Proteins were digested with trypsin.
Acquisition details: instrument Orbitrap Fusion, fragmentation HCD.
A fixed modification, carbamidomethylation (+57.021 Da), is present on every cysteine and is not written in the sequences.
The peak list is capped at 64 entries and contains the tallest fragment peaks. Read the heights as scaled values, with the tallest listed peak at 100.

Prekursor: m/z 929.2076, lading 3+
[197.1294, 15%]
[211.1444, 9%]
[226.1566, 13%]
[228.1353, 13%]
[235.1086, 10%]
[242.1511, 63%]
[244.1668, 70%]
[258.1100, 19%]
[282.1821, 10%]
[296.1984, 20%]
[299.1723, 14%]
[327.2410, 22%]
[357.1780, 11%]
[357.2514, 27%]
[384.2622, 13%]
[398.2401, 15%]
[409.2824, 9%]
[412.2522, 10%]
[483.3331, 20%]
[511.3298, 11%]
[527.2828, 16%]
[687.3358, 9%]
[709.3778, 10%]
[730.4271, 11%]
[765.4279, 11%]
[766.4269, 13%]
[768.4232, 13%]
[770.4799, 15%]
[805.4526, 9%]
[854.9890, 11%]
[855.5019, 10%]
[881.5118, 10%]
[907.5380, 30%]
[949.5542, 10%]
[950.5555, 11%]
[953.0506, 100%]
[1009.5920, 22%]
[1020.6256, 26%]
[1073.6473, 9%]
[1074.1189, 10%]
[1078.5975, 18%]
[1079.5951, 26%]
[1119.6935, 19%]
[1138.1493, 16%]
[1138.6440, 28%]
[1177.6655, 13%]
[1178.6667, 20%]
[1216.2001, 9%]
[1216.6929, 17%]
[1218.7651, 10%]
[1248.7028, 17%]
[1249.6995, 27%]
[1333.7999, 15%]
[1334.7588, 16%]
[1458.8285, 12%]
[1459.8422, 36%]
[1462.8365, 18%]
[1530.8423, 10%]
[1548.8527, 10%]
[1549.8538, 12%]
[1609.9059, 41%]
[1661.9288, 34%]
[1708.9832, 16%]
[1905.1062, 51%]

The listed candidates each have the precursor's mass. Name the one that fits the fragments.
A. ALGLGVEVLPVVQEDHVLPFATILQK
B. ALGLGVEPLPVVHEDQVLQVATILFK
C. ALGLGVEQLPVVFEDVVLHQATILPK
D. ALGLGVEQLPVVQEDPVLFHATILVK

Best fit: C

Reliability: firm, 99%
Identified fragments: 197.13 = internal PV, 211.14 = internal LP, 226.16 = y2-H2O, 228.14 = internal GLG, 242.15 = b3, 244.17 = y2, 258.11 = internal EQ, 296.20 = internal PVV, 357.18 = internal VEQ, 357.25 = y3, 384.26 = a5, 409.28 = internal LPVV, 412.25 = b5, 483.33 = a6, 511.33 = b6, 687.34 = internal PVVFED, 768.42 = b8, 770.48 = y7, 805.45 = y14^2, 854.99 = y15^2, 881.51 = b9, 907.54 = y8, 953.05 = y17^2, 1009.59 = y18^2, 1020.63 = y9, 1119.69 = y10, 1138.15 = y20^2, 1138.64 = y20^2 iso1, 1178.67 = y21-H2O^2, 1216.20 = y22^2, 1216.69 = y22^2 iso1, 1218.77 = y11, 1333.80 = y12, 1462.84 = y13, 1609.91 = y14, 1708.98 = y15, 1905.11 = y17